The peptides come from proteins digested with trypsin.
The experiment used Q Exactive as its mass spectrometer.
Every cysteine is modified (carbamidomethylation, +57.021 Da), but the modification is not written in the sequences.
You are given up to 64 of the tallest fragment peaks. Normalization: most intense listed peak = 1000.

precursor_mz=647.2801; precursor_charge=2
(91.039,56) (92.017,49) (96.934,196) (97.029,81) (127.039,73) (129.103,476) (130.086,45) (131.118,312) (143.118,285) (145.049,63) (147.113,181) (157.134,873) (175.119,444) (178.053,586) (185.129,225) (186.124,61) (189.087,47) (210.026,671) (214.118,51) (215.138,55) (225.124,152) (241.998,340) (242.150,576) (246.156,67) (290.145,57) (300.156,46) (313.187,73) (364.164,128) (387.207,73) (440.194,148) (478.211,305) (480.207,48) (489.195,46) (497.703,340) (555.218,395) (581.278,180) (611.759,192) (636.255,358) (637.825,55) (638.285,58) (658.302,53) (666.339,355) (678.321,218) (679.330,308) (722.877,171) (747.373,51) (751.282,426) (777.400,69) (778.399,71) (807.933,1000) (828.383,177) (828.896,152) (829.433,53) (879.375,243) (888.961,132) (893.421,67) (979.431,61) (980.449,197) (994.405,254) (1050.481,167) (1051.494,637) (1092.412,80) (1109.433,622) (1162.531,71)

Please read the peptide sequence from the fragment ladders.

Precursor: m/z 647.2801; charge: 2+; neutral mass: 1292.546 Da.

y ions read from the C-terminal end; the starting point is water plus a proton (19.018):
y1 175.119: +156.101 = R
y2 290.145: +115.026 = D
y4 636.255: +346.110 = a gap consistent with C(+57.02) + W
y5 751.282: +115.027 = D
y6 879.375: +128.093 = K
y7 994.405: +115.030 = D
y8 1109.433: +115.028 = D
Subtract the last y ion from the whole peptide (MH+): 184.12 = a gap consistent with A + L/I

b series, read from the N-terminus, starting from a proton (1.007):
b2 185.129: +184.122 = a gap consistent with A + L/I
b3 300.156: +115.027 = D
b? 658.302: +358.146 = an unread stretch

Putting the steps together: [184.122]DDKD[346.110]DR. This is not a full sequence.

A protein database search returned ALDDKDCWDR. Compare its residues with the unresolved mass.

184.122 Da is AL, whose residues add up to 184.121.
346.110 Da is C(cam)W, whose residues add up to 346.110.
The whole peptide comes to 1292.546 Da, against 1292.546 measured.

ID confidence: confident
Labelled peaks:
ion	m/z
a2	157.13
y1	175.12
b2	185.13
y2	290.15
b3	300.16
y6^2	440.19
y7-NH3^2	489.20
y7^2	497.70
y8^2	555.22
y9^2	611.76
y4	636.26
p-H2O^2	638.29
b6	658.30
y5	751.28
y6	879.38
y7	994.41
y8-NH3	1092.41
y8	1109.43
Apparently also in the isolation window: IQASDVSINCGK/2 at m/z 646.32, with y1 147.11, b2 242.15, b3 313.19, y3 364.16, y4 478.21, y6 678.32, y10 1050.48